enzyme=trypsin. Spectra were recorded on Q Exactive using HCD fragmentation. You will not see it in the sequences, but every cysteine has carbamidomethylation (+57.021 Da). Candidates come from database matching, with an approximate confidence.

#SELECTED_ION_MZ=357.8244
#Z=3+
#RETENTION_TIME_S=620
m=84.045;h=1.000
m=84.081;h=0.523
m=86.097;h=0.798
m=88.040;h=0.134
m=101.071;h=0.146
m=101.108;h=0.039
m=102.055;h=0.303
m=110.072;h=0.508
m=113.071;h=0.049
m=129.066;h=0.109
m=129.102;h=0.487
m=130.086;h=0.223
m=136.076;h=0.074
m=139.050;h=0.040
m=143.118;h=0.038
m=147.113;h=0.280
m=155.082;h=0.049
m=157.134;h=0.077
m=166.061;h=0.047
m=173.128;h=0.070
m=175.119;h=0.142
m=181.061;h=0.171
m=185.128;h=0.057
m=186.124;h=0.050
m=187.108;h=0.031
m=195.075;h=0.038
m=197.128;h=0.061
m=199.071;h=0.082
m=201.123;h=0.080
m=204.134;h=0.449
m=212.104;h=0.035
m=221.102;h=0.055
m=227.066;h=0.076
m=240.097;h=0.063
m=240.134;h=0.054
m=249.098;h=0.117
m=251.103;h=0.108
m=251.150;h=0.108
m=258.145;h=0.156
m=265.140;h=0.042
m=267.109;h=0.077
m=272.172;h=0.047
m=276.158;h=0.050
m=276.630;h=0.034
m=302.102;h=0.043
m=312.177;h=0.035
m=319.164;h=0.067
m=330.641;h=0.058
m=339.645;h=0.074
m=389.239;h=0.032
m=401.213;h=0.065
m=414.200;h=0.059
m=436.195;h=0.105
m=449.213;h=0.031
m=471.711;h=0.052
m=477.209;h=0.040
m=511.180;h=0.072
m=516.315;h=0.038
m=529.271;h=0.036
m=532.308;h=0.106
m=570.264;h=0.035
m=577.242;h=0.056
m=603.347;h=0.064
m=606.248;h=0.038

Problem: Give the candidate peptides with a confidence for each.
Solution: {"EDLHEEDGK": 0.99}

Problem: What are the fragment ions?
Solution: 84.045 is Imm-E-H2O, 84.081 is Imm-K-NH3, 86.097 is Imm-L/I, 88.040 is Imm-D, 101.108 is Imm-K, 102.055 is a1, 110.072 is Imm-H, 129.102 is y1-H2O, 130.086 is y1-NH3, 147.113 is y1, 186.124 is y2-H2O, 187.108 is y2-NH3, 204.134 is y2, 227.066 is b2-H2O, 319.164 is y3, 414.200 is y7 2+, 471.711 is y8 2+, 477.209 is b4-H2O, 511.180 is int. HEED, 577.242 is y5, 606.248 is b5-H2O

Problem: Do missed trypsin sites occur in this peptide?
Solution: None were missed.

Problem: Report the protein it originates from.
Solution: High mobility group nucleosome-binding domain-containing protein 5 (Hmgn5, Q9JL35), residues 255 to 263.

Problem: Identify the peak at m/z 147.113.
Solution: m/z 147.113 represents y1, namely the last residue (K), charge 1+.

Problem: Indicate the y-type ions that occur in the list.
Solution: y1, y2, y3, y5, y7 and y8.